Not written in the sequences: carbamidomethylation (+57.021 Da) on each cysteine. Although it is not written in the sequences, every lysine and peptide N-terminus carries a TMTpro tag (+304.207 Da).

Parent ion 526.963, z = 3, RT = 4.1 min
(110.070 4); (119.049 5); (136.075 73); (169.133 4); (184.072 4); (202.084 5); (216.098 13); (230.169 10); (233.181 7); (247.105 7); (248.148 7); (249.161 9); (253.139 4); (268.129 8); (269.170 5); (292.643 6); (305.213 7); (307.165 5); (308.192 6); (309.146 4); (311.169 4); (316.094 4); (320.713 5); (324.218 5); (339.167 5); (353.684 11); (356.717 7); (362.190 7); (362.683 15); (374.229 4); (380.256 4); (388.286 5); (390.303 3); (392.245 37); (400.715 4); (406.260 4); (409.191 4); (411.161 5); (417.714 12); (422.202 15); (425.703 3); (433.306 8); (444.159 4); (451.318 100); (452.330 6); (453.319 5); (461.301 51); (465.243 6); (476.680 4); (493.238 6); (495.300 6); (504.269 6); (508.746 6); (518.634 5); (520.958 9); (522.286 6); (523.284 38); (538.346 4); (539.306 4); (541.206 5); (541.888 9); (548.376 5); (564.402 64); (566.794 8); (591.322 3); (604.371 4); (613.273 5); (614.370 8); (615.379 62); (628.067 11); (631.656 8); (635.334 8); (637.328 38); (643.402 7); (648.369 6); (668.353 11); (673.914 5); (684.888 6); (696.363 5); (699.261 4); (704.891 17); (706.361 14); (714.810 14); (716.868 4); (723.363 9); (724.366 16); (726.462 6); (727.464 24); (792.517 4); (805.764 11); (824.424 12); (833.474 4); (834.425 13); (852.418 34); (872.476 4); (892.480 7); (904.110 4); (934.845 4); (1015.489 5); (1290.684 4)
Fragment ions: 451.318 -> y1; 564.402 -> y2; 727.464 -> y3; 392.245 -> b1; 523.284 -> b2; 637.328 -> b3; 724.366 -> b4; 852.418 -> b5; 1015.489 -> b6; 433.306 -> y1-18; 696.363 -> a4; 824.424 -> a5; 520.958 -> p-18^3+; 184.072 -> internal NS-18; 202.084 -> internal NS; 216.098 -> internal SQ; 136.075 -> immonium Y; 305.213 -> intact tag
Sequences that fit:
  SMNSQYLK | 0.99
Modifications: only the fixed ones; Formula: C57[13C]14H117N13[15N]4O20S; Intensity explained: 44%; Backbone bonds with an ion: 7 of 7; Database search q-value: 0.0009; Residues the ladder does not order: none

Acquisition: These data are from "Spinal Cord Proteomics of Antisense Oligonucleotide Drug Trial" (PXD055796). This one is from Homo sapiens. Sample details: run type: fraction series; material: spinal cord tissue; extract: high-pH reversed-phase peptide fraction; fraction: 05. Digestion of the proteins employed trypsin. The fragmentation method was HCD, and the measurements were made on Orbitrap Astral.